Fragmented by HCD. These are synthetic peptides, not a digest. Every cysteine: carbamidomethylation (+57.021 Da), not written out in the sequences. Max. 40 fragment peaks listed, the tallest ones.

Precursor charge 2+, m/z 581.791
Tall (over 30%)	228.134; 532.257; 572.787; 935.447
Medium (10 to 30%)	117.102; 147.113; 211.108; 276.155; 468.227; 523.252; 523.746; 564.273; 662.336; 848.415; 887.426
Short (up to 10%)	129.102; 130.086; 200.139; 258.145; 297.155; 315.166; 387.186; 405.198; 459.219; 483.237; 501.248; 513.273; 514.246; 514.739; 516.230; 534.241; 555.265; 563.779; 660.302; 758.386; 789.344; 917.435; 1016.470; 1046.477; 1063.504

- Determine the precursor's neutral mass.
  1161.567 Da, from (m/z − 1.00728) × 2.

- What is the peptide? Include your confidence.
    VQSWKEEEK, high, 99%

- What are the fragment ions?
  129.102,y1-H2O+
130.086,y1-NH3+
147.113,y1+
200.139,a2+
211.108,b2-NH3+
228.134,b2+
258.145,y2-H2O+
276.155,y2+
297.155,b3-H2O+
315.166,b3+
387.186,y3-H2O+
405.198,y3+
459.219,y7-H2O++
468.227,y7++
483.237,b4-H2O+
501.248,b4+
516.230,y4-H2O+
523.252,y8-H2O++
523.746,y8-NH3++
532.257,y8++
534.241,y4+
572.787,prec-H2O++
662.336,y5+
758.386,b6+
848.415,y6+
887.426,b7+
917.435,y7-H2O+
935.447,y7+
1016.470,b8+
1046.477,y8-NH3+
1063.504,y8+

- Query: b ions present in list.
  b2, b3, b4, b6, b7 and b8.

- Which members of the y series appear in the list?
  y1, y2, y3, y4, y5, y6, y7 and y8.

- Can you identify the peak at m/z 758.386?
  The identity of the m/z 758.386 peak is b6+: the first 6 residues (VQSWKE), charge 1+.